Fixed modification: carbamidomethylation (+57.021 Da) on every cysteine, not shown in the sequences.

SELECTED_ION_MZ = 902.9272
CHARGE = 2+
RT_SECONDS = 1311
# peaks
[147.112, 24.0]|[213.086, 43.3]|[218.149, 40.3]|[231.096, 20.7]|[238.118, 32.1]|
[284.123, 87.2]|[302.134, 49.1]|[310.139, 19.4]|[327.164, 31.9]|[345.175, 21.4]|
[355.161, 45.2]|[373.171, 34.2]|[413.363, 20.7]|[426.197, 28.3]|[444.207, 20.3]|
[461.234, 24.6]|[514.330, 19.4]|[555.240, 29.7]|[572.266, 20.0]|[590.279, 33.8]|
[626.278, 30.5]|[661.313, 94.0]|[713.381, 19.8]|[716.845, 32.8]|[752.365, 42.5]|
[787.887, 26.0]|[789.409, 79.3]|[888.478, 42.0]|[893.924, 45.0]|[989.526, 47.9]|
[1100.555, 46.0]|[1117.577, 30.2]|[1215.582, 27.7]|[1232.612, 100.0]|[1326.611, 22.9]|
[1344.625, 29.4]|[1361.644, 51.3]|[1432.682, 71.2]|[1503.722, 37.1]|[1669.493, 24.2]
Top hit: ETAAAEDQTVKAENEAK (99%)
Modifications: none; Formula: C73H121N21O32; Precursor error: -4.9 ppm; Cleavages seen: 14 of 16; Protein: Cytochrome c biogenesis protein, transmembrane region (Fjoh_2139, A5FHZ7); Protein positions: 195-211; Neutral mass: 1803.840 Da; Residues whose order the peaks leave open: E1-T2, N14-E15
Ion assignments: 147.112 is y1; 213.086 is b2-H2O; 218.149 is y2; 231.096 is b2; 284.123 is b3-H2O; 302.134 is b3; 345.175 is a4; 355.161 is b4-H2O; 373.171 is b4; 426.197 is b5-H2O; 444.207 is b5; 461.234 is y4; 555.240 is b6-H2O; 572.266 is y5-H2O; 590.279 is y5; 661.313 is y6; 716.845 is y13++; 752.365 is y14++; 787.887 is y15++; 789.409 is y7; 888.478 is y8; 893.924 is prec-H2O++; 989.526 is y9; 1100.555 is y10-NH3; 1117.577 is y10; 1215.582 is b12; 1232.612 is y11; 1326.611 is b13-H2O; 1344.625 is b13; 1361.644 is y12; 1432.682 is y13; 1503.722 is y14

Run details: The sample under study is from Flavobacterium johnsoniae UW101. Recorded for this sample: strain: UW101; extract: SDS-PAGE gel bands, trypsin digest. For digestion, trypsin was used. Which instrument? Orbitrap Fusion Lumos.